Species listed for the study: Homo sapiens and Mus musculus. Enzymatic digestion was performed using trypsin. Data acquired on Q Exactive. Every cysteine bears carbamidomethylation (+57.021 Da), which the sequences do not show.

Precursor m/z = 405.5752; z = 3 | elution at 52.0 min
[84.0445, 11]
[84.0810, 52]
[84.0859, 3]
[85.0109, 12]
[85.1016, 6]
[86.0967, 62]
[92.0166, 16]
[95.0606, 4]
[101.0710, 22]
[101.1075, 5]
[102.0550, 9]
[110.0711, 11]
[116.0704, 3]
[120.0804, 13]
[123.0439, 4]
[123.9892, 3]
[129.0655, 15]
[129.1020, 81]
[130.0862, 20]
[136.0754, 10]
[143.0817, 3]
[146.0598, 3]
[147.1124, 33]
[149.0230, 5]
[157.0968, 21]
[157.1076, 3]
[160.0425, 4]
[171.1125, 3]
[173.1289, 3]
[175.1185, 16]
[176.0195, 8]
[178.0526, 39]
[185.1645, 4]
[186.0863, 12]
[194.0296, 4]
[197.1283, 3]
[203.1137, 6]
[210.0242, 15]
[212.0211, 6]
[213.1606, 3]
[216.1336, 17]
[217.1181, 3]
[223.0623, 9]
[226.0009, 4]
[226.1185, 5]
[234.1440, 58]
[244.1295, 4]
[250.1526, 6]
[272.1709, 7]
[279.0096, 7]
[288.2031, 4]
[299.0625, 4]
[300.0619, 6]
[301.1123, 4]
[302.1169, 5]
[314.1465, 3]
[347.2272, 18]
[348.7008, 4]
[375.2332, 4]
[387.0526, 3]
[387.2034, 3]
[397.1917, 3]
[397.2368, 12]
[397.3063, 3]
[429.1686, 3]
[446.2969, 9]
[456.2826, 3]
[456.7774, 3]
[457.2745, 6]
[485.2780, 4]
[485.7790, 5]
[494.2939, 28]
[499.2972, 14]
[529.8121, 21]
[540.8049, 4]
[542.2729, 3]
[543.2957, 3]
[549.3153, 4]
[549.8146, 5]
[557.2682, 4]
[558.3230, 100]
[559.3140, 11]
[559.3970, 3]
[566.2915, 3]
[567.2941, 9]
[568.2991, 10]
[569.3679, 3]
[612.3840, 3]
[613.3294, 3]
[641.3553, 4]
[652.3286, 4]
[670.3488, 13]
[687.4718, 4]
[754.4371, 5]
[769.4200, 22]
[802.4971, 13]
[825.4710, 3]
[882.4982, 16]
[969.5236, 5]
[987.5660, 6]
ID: VGAGQDKIVISK
How sure: 0.99
Monoisotopic mass: 1213.7030 Da
Share of listed intensity explained: 60%
Backbone bonds with an ion: 9 of 11
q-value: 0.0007
Matched peaks: 558.3230 is y11^2+, 129.1020 is a2, 86.0967 is imm L/I, 234.1440 is y2, 84.0810 is imm K-NH3, 147.1124 is y1, 494.2939 is y9^2+, 769.4200 is b8, 101.0710 is imm Q, 529.8121 is y10^2+, 157.0968 is b2, 130.0862 is y1-NH3, 347.2272 is y3, 216.1336 is y2-H2O, 129.0655 is GA internal, 802.4971 is y7, 186.0863 is GQ internal, 84.0445 is imm Q-NH3, 446.2969 is y4, 457.2745 is y8-NH3^2+, 485.7790 is y9-NH3^2+, 101.1075 is imm K, 549.8146 is y11-NH3^2+, 687.4718 is y6, 185.1645 is IV-CO internal, 244.1295 is DK internal, 301.1123 is GQD internal, 549.3153 is y11-H2O^2+, 456.7774 is y8-H2O^2+, 213.1606 is IV internal, 217.1181 is y2-NH3, 314.1465 is GAGQ internal, 456.2826 is DKIV internal